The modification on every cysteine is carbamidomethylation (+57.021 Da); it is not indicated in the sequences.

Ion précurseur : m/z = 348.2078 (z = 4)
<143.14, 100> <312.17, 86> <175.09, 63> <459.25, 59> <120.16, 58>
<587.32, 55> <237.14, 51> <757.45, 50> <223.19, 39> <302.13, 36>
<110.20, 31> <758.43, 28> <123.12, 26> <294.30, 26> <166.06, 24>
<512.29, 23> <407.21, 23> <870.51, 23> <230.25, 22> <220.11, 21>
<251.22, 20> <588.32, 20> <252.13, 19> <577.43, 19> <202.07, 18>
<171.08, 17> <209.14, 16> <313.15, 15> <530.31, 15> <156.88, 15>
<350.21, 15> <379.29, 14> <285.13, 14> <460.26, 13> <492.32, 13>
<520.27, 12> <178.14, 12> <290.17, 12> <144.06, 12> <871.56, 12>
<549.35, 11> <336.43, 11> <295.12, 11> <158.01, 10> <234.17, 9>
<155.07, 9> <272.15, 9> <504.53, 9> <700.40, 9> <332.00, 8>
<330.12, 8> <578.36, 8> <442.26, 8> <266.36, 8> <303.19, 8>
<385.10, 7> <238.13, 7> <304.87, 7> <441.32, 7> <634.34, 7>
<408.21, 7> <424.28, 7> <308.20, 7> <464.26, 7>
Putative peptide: IGIVHLGLGAFHR
Conf.: low, 50%
Could also be: IGIVHIGLGAFHR - low, 50%
The sequence fits with Ile and with Leu.
Peaks accounted for (top candidate): 143.14 a2+; 312.17 y2+; 175.09 y1+; 459.25 y3+; 120.16 immonium F; 587.32 y5+; 757.45 y7+; 110.20 immonium H; 758.43 y7+ M+1; 512.29 y4-H2O+; 870.51 y8+; 230.25 y3++; 588.32 y5+ M+1; 171.08 b2+; 530.31 y4+; 379.29 y7++; 460.26 y3+ M+1; 492.32 a5+; 520.27 b5+; 871.56 y8+ M+1; 504.53 y9++; 700.40 y6+; 442.26 y3-NH3+; 441.32 y3-H2O+; 308.20 b6-H2O++

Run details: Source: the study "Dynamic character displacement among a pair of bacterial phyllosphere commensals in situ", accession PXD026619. The study covers Rhizobium sp. Leaf68 and Sphingomonas sp. Leaf257. Digestion enzyme: trypsin. The instrument was Orbitrap Fusion, and the fragmentation method was HCD. Fragment masses are of low resolution, good to about 0.5 m/z.